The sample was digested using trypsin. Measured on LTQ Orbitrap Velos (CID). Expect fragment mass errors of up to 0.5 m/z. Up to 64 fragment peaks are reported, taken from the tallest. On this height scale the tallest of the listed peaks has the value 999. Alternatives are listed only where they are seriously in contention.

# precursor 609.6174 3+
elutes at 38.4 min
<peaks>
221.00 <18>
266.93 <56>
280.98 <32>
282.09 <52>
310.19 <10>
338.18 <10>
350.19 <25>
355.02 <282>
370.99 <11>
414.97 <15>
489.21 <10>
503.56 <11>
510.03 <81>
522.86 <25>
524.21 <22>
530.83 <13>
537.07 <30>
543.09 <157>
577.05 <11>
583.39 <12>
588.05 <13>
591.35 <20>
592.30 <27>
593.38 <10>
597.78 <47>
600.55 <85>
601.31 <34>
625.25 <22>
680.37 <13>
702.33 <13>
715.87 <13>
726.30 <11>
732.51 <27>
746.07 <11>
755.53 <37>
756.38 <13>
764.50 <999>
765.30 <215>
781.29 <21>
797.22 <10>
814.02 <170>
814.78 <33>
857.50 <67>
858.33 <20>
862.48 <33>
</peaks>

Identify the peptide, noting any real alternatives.
LSVPAM(ox)HYDATTGEYR (prob. 0.98)

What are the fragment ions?
764.50 [y13++] | 814.02 [y14++] | 543.09 [y14+++] | 510.03 [y13+++] | 857.50 [y15++] | 282.09 [b3-H2O] | 597.78 [y10-H2O++] | 524.21 [y4] | 625.25 [y5]

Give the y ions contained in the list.
y4, y5, y13, y14 and y15.

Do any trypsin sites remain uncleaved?
Count: 0.